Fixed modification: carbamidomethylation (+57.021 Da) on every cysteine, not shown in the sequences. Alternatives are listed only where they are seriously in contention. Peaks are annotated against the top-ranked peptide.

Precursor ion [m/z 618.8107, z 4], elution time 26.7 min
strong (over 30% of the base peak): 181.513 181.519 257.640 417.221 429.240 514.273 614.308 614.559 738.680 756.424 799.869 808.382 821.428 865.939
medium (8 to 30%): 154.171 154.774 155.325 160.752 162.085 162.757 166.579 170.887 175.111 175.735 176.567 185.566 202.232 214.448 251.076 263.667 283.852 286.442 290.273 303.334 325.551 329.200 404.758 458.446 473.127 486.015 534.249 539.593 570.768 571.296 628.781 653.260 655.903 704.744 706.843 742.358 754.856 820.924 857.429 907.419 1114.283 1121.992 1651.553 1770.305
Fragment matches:
y4: 417.22
y5 +P: 514.27
y5^2: 257.64
y6 +G: 571.30
y8 +NG: 742.36
y15^2: 808.38
b7: 756.42
b8^2 +T: 429.24
b15^2: 865.94
y11-H2O^2: 534.25
y15-NH3^2: 799.87
y17-NH3^2: 907.42
b15-NH3^2: 857.43
parent-H2O^4: 614.31
parent-NH3^4: 614.56
Sequence: LKLSEANTPNYRDVENGGPNAGR
Chance of being right: 0.90
Mods: none | Elemental formula: C103H166N34O37 | Share of listed intensity explained: 41% | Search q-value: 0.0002 | Taxon: Chlamydomonas reinhardtii | Neutral mass: 2471.214 Da | Order taken from the database: L1-N7, P9-E15, N16-G17, N20-R23

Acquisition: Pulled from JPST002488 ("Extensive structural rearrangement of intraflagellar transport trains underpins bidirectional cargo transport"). Sample from Chlamydomonas reinhardtii. Digestion of the proteins employed trypsin. Instrument: Orbitrap Eclipse.